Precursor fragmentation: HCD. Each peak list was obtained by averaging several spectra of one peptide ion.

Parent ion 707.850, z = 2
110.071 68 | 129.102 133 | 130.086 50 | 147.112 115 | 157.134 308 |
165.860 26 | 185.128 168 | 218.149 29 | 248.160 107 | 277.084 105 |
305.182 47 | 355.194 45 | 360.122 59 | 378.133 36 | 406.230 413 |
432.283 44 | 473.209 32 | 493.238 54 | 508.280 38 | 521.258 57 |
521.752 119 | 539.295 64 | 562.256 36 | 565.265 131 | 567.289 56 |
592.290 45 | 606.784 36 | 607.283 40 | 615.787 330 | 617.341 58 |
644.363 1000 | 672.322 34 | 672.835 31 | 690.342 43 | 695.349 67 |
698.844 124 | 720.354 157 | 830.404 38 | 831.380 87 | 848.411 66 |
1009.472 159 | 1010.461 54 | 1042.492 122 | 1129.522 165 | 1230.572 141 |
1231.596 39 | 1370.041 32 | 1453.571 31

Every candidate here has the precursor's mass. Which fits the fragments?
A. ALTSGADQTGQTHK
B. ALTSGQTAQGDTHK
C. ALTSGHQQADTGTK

C. Matching the b and y ions to the spectrum gives 10 for A, 10 for B and 19 for C.

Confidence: secure, 99%
Assignments:
110.071: imm(H)
129.102: y1-H2O
130.086: y1-NH3
147.112: y1
157.134: a2
185.128: b2
248.160: y2
305.182: y3
355.194: b4-H2O
406.230: y4
493.238: y9²⁺
521.258: y5
521.752: y10²⁺
539.295: a6
565.265: y11²⁺
567.289: b6
592.290: y6
606.784: y12-H2O²⁺
607.283: y12-NH3²⁺
615.787: y12²⁺
695.349: b7
698.844: precursor-H2O²⁺
720.354: y7
830.404: y8-H2O
831.380: y8-NH3
848.411: y8
1009.472: b10
1010.461: b10 13C
1042.492: y10
1129.522: y11
1230.572: y12